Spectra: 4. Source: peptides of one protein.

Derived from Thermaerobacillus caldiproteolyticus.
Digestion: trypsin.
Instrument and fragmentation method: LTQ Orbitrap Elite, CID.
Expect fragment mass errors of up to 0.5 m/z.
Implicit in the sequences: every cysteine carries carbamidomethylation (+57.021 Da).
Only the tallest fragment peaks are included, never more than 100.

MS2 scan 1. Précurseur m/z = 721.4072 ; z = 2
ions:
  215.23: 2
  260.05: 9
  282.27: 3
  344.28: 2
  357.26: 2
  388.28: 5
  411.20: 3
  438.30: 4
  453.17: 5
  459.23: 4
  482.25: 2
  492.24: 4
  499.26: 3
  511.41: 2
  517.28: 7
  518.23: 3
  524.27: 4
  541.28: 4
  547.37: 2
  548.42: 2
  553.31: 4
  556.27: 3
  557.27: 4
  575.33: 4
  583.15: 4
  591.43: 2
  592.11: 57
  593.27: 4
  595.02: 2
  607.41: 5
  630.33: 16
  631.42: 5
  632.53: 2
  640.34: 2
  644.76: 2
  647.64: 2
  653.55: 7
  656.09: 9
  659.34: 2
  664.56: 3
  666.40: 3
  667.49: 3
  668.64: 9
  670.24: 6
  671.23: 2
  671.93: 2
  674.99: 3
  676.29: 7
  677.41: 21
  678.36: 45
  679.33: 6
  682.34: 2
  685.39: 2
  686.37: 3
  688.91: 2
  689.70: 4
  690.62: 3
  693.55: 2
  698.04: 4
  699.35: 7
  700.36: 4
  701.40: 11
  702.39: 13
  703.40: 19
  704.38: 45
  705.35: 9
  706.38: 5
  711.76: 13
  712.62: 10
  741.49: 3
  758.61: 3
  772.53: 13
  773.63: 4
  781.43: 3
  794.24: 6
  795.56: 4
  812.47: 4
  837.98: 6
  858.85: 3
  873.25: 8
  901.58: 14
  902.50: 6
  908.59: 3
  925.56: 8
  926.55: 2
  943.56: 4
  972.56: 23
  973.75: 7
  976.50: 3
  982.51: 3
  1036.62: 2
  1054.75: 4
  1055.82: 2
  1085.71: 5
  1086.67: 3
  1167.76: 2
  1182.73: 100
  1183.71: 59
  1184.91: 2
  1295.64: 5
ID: MKPLAEAAIELQK (near certain, 99%)
Peak assignments:
260.05 b2
357.26 b3
388.28 y3
499.26 y4-H2O
517.28 y4
518.23 y4 iso1
524.27 b5-NH3
541.28 b5
592.11 y11++
630.33 y5
631.42 y5 iso1
656.09 y12++
701.40 y6
741.49 b7
772.53 y7
773.63 y7 iso1
812.47 b8
901.58 y8
902.50 y8 iso1
908.59 b9-NH3
925.56 b9
926.55 b9 iso1
972.56 y9
973.75 y9 iso1
1036.62 b10-H2O
1085.71 y10
1086.67 y10 iso1
1167.76 b11
1182.73 y11
1183.71 y11 iso1
1295.64 b12

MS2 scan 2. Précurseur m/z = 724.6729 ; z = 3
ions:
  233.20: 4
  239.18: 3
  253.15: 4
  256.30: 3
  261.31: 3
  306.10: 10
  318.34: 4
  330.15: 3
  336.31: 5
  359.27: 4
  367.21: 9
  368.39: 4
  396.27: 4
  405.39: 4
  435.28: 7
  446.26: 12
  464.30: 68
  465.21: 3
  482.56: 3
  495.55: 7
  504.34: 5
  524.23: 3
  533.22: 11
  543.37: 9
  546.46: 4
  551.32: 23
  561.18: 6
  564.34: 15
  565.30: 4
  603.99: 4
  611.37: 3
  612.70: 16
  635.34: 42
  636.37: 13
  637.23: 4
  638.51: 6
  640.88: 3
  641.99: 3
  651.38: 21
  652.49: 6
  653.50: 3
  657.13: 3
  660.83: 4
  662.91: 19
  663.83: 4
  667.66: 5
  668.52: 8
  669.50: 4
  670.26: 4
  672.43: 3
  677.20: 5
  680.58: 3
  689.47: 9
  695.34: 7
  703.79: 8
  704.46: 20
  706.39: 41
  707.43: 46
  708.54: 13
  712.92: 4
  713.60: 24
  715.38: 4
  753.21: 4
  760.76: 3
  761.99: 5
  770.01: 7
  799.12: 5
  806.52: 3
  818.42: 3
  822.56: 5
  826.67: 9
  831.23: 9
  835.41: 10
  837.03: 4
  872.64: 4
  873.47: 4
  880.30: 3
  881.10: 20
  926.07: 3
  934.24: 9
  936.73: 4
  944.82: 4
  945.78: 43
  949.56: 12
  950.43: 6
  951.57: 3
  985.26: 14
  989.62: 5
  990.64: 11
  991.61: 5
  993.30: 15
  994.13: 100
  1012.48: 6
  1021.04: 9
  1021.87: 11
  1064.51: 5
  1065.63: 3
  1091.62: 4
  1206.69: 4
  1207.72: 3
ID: WPEVRPELTDNEAAEEMR (near certain, 99%)
Peak assignments:
256.30 a2
306.10 y2
435.28 y3
564.34 y4
565.30 y4 iso1
612.70 b10++
635.34 y5
636.37 y5 iso1
651.38 b5-NH3
652.49 b5-NH3 iso1
662.91 y17+++
668.52 b5
704.46 y12++
706.39 y6
818.42 y7-NH3
831.23 y14++
835.41 y7
934.24 b16++
949.56 y8
950.43 y8 iso1
989.62 b8-H2O
990.64 b17-H2O++ or b8-NH3
1064.51 y9
1065.63 y9 iso1

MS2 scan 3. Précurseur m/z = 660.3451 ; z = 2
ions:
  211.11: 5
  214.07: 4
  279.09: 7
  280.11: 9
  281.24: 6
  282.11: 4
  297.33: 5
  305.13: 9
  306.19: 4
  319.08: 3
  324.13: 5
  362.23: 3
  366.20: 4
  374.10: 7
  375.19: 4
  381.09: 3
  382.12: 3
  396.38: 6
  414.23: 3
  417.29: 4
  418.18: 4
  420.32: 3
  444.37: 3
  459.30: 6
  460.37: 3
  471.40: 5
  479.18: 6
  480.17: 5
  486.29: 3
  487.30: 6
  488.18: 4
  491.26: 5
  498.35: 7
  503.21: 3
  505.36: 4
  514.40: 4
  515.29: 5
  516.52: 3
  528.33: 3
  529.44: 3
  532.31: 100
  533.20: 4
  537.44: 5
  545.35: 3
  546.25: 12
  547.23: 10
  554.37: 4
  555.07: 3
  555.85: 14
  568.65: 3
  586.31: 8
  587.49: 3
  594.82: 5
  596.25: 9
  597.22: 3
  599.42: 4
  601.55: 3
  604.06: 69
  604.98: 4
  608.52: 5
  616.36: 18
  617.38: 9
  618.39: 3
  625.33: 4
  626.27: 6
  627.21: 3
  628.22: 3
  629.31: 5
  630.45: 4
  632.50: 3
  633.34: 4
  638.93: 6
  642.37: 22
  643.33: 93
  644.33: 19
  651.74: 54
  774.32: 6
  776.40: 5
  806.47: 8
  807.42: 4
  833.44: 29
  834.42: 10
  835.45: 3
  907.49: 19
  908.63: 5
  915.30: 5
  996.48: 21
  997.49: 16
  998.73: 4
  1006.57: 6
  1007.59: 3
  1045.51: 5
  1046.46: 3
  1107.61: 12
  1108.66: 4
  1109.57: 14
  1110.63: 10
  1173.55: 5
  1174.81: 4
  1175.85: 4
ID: LPLYGDDEAAKK (near certain, 99%)
Peak assignments:
211.11 b2
324.13 b3
459.30 a4
487.30 b4
528.33 y5-H2O
546.25 y5
604.06 y11++
651.74 precursor-H2O++
774.32 b7
776.40 y7
833.44 y8
834.42 y8 iso1
996.48 y9
997.49 y9 iso1
1045.51 b10
1046.46 b10 iso1
1109.57 y10
1110.63 y10 iso1
1173.55 b11

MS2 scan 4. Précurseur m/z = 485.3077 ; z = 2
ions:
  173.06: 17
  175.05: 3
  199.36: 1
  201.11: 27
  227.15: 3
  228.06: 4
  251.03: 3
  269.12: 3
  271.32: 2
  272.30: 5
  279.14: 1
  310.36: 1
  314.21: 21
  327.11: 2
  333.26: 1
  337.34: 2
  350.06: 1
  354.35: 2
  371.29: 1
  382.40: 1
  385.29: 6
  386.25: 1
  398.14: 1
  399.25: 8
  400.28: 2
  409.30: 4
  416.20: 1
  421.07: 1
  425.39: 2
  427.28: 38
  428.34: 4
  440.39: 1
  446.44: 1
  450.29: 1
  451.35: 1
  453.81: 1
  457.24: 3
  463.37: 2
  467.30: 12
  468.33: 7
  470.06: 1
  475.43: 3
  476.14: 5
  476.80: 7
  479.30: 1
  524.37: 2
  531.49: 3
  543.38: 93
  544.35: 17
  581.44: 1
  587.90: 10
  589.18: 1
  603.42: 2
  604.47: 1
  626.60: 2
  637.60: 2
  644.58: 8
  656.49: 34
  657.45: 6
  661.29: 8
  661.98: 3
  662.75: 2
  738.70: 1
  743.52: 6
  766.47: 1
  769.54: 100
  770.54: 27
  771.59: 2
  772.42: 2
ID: TVILPITGR (near certain, 99%)
Peak assignments:
173.06 a2
175.05 y1
201.11 b2
272.30 y5++
314.21 b3
385.29 y7++
409.30 b4-H2O
427.28 b4
524.37 b5
543.38 y5
544.35 y5 iso1
656.49 y6
657.45 y6 iso1
769.54 y7
770.54 y7 iso1

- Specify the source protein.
  Valine--tRNA ligase (valS, A0A7V9Z428).

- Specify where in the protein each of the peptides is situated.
  TVILPITGR (249-257), MKPLAEAAIELQK (368-380), LPLYGDDEAAKK (656-667), WPEVRPELTDNEAAEEMR (711-728).

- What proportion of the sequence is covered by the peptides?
  6% coverage, from 52 of 880 residues.